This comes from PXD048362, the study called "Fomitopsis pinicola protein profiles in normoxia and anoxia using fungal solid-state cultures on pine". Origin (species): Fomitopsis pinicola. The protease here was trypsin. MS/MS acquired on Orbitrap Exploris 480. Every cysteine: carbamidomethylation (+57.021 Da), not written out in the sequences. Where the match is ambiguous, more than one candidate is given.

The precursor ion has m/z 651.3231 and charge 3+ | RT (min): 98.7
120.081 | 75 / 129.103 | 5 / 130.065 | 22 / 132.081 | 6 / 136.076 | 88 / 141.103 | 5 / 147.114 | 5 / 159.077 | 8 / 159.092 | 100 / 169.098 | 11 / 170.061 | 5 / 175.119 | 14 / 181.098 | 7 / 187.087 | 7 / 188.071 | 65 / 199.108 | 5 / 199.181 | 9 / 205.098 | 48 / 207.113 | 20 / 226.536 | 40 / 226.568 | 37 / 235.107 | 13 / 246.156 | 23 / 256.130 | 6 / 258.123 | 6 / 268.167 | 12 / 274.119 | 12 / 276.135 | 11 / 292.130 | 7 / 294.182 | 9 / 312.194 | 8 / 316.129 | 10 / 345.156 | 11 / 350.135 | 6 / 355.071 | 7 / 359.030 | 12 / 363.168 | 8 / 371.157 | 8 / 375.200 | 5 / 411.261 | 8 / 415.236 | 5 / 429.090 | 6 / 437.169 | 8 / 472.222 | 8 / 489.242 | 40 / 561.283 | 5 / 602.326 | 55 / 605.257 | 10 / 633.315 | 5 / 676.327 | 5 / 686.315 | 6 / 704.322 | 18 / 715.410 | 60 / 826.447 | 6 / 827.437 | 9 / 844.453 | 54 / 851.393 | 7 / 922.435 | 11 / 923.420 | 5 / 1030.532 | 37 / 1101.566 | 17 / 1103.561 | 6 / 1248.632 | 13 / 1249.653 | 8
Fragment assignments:
ion	m/z
y1	175.119
y2	246.156
y3	375.200
y4	489.242
y5	602.326
y6	715.410
y7	844.453
y8	1030.532
y9	1101.566
y10	1248.632
b2	235.107
b3	350.135
b4	437.169
b6	605.257
b7	704.322
b8	851.393
b9	922.435
y7-H2O	826.447
b7-H2O	686.315
a2	207.113
a7	676.327
PA-CO internal	141.103
PA internal	169.098
SPA internal	256.130
AW internal	258.123
PAV internal	268.167
WE internal	316.129
ADSP internal	371.157
PAVF internal	415.236
immonium F	120.081
immonium Y	136.076
immonium W	159.092
Top hit: YADSPAVFAWELINEAR
Confidence: very high, 99%
Competing matches: none
Matched intensity: 65%; Bonds covered: 14 of 16; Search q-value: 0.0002; Protein match: mannan endo-1,4-beta-mannosidase (FOMPIDRAFT_150261, S8FRR5); Observed mass: 1950.947 Da; Residues whose order the peaks leave open: Y1-A2, P5-A6